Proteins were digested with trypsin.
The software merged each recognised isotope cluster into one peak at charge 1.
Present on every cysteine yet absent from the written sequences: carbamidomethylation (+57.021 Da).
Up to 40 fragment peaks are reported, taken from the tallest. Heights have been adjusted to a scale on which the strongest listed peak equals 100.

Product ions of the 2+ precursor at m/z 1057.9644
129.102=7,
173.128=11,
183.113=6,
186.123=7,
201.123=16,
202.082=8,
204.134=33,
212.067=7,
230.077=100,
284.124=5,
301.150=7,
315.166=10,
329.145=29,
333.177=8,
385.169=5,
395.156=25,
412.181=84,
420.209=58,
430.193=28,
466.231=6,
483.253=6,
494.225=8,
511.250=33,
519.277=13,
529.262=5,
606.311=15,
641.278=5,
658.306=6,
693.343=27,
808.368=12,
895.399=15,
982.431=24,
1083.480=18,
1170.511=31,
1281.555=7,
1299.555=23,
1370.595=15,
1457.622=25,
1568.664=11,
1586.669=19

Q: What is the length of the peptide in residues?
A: 21 amino acid residues.

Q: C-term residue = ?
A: It is lysine (K).

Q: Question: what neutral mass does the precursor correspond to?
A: 2113.914 Da, which is the difference m/z − 1.00728 multiplied by 2.

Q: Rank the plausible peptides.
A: DNVTVESAESTSSDSSVSEGK (99%)

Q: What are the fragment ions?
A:
m/z 204.134: y2
m/z 333.177: y3
m/z 420.209: y4
m/z 519.277: y5
m/z 606.311: y6
m/z 693.343: y7
m/z 808.368: y8
m/z 895.399: y9
m/z 982.431: y10
m/z 1083.480: y11
m/z 1170.511: y12
m/z 1299.555: y13
m/z 1370.595: y14
m/z 1457.622: y15
m/z 1586.669: y16
m/z 230.077: b2
m/z 329.145: b3
m/z 430.193: b4
m/z 529.262: b5
m/z 658.306: b6
m/z 129.102: y1-H2O
m/z 186.123: y2-H2O
m/z 315.166: y3-H2O
m/z 1281.555: y13-H2O
m/z 1568.664: y16-H2O
m/z 212.067: b2-H2O
m/z 412.181: b4-H2O
m/z 511.250: b5-H2O
m/z 641.278: b6-NH3
m/z 202.082: a2
m/z 301.150: a3
m/z 173.128: int VT-CO
m/z 183.113: int VT-H2O
m/z 201.123: int VT

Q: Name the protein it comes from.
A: Uncharacterized protein LOC118267707 isoform X1 (LOC118267707, A0A9R0D2E9, Spodoptera frugiperda), residues 255 to 275; the same sequence is also encoded elsewhere (other genes: 2).

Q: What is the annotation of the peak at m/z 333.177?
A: Peak m/z 333.177 -> y3: the last 3 residues (EGK), charge 1+.